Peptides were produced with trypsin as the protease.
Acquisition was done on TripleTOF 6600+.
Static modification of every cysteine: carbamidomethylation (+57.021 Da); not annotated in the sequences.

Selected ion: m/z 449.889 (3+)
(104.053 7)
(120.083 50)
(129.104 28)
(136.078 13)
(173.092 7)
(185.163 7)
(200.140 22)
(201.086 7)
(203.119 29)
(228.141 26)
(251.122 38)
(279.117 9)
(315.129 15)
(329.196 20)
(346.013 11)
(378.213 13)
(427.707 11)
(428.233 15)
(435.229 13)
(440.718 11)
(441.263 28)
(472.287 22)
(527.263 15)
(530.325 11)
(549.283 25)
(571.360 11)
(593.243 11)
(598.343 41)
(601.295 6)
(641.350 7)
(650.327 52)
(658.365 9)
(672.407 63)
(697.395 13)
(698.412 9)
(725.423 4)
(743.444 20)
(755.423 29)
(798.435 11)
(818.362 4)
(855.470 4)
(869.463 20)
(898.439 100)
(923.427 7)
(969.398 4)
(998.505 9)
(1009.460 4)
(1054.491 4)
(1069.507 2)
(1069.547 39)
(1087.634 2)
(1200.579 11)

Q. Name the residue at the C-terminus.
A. Residue: lysine (K).

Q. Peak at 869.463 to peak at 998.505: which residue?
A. Gap of 129.042 observed, consistent with residue mass 129.043 for glutamate (E).

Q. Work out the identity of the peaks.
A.
- 104.053: Imm-M
- 120.083: Imm-F
- 129.104: y1-H2O
- 251.122: a2
- 279.117: b2
- 315.129: internal AEN
- 378.213: y6 2+
- 435.229: y7 2+
- 593.243: b5
- 641.350: y5-NH3
- 658.365: y5
- 755.423: y6
- 818.362: b7
- 869.463: y7
- 998.505: y8
- 1069.547: y9
- 1200.579: y10

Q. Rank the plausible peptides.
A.
1. FMAENPQFVHK (firm)

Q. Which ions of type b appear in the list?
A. b2, b5 and b7.

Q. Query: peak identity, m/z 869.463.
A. Identity of m/z 869.463: y7 - the last 7 residues (NPQFVHK), charge 1+.